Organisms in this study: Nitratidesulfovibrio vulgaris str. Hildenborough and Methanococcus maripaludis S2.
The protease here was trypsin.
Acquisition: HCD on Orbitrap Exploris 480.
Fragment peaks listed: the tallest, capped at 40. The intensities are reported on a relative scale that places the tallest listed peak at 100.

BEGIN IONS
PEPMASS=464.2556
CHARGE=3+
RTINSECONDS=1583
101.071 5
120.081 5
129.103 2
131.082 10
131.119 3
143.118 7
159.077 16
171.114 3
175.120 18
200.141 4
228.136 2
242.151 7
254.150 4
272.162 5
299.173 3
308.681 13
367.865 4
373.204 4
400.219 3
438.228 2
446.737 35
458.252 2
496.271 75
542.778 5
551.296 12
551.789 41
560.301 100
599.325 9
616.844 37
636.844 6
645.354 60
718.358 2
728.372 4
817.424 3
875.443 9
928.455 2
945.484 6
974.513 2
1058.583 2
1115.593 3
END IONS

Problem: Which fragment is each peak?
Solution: y1 175.120, y5^2 308.681, y6^2 373.204, y7^2 446.737, y8^2 496.271, y9^2 560.301, y10^2 616.844, y11^2 645.354, b2 159.077, b3 272.162, b4 400.219, y5-NH3 599.325, y6-NH3 728.372, y7-NH3 875.443, y7-NH3^2 438.228, y8-NH3 974.513, y9-NH3^2 551.789, y11-NH3^2 636.844, b3-H2O 254.150, a2 131.082, prec-H2O^3 458.252, int GL-CO 143.118, int GL 171.114, int QV-CO 200.141, int QV 228.136, int LQ 242.151, int GLQ 299.173, Imm-Q 101.071, Imm-F 120.081

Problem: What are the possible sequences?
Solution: TGLQVFEGRLDR (confident, 99%)

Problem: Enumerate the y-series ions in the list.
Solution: y1, y5, y6, y7, y8, y9, y10 and y11.

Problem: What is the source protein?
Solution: Lipoprotein, putative (DVU_3352, Q725S2, Nitratidesulfovibrio vulgaris), residues 74 to 85.

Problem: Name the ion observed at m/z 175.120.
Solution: That's y1 at m/z 175.120, in other words the last residue (R), charge 1+.

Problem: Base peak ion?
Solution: m/z 560.301 is labelled y9^2, which refers to the last 9 residues (QVFEGRLDR), charge 2+.